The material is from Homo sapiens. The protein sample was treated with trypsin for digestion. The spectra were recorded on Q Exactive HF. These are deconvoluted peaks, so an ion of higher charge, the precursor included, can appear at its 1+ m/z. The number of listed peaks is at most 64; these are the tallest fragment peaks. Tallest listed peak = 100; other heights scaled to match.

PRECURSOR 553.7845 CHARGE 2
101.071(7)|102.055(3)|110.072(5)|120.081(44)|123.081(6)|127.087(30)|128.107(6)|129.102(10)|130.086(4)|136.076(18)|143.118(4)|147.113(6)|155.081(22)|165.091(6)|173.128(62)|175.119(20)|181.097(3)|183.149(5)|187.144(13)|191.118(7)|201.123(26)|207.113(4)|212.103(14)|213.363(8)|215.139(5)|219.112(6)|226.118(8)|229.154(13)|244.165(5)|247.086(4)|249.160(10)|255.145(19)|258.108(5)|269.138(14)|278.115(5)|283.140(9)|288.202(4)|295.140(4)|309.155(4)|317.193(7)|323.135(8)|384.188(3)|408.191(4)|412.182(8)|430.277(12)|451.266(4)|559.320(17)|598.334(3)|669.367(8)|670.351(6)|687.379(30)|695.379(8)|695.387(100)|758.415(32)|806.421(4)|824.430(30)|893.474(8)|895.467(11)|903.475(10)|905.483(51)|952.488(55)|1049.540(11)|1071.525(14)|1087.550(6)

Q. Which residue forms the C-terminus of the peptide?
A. R, that is, arginine.

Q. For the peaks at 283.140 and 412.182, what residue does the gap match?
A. The observed gap, 129.042, agrees with the residue mass of glutamate (E), 129.043.

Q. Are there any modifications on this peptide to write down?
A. No, there is none to report.

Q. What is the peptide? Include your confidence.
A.
1. GPGAEPFYIR (firm, 99%)

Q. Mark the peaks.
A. {"695.387": "y5", "952.488": "y8", "120.081": "immonium F", "127.087": "a2", "824.430": "y6", "155.081": "b2", "175.119": "y1", "255.145": "a4", "136.076": "immonium Y", "212.103": "b3", "1049.540": "y9", "895.467": "y7", "283.140": "b4", "226.118": "internal PGA", "412.182": "b5", "258.108": "internal GAE", "288.202": "y2", "806.421": "y6-H2O", "408.191": "internal PFY", "451.266": "y3", "384.188": "a5", "598.334": "y4", "102.055": "immonium E"}

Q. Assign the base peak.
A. m/z 695.387 is y5: the last 5 residues (PFYIR), charge 1+.